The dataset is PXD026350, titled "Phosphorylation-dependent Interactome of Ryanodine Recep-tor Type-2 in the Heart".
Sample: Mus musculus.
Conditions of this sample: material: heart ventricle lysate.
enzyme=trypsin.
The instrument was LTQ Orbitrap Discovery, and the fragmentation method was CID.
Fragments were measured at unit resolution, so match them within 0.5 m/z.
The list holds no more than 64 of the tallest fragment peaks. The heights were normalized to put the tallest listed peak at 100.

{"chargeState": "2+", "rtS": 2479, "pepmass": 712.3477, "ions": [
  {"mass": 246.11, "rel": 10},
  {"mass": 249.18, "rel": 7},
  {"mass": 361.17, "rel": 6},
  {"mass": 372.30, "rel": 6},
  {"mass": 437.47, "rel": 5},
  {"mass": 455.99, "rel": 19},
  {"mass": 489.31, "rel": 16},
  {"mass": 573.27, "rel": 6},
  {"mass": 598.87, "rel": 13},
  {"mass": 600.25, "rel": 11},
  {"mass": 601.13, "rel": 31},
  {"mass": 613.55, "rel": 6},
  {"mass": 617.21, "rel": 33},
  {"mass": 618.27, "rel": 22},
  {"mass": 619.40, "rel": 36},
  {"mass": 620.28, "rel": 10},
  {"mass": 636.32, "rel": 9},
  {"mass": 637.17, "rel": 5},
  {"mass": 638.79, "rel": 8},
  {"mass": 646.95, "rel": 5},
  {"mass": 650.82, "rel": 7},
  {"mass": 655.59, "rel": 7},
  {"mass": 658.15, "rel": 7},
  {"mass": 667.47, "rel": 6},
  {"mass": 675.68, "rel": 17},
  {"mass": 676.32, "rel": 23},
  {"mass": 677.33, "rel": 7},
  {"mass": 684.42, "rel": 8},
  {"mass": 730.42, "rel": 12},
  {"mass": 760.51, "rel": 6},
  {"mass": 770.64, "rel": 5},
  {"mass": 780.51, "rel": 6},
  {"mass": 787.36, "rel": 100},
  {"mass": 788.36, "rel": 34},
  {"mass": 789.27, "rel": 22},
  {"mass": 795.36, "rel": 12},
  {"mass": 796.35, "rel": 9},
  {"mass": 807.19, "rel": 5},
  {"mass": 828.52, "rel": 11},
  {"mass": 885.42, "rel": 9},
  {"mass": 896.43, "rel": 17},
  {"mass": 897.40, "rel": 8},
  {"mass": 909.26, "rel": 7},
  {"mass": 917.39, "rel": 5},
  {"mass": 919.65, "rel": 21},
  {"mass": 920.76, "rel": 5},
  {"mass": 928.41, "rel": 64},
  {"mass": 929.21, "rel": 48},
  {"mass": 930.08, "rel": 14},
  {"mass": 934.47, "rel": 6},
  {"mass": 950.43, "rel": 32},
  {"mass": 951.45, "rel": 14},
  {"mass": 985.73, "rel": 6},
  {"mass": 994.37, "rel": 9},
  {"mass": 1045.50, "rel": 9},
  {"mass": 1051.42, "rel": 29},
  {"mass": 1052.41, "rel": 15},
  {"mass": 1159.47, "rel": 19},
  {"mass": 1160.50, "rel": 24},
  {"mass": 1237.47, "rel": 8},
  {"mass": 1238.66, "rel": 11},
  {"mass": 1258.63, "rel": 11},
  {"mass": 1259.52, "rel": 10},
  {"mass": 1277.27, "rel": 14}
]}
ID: QGWTYGIQQDVK at M+1
Probability correct: 85%
Next best: none in contention
Modified residues: none | Monoisotopic mass: 1421.6939 Da | Backbone bonds with an ion: 9 of 11 | Neutral mass: 1422.681 Da (M+1 peak)
Ions assigned:
246.11,y2
361.17,y3
372.30,b3
455.99,b4-NH3
489.31,y4
600.25,y5-NH3
617.21,y5
619.40,y10++
636.32,b5
676.32,b6-NH3
677.33,b6-NH3 isotope
730.42,y6
787.36,y7
788.36,y7 isotope
917.39,b8-NH3
934.47,b8
950.43,y8
951.45,y8 isotope
1045.50,b9-NH3
1051.42,y9
1052.41,y9 isotope
1159.47,b10-H2O
1160.50,b10-NH3
1237.47,y10
1258.63,b11-H2O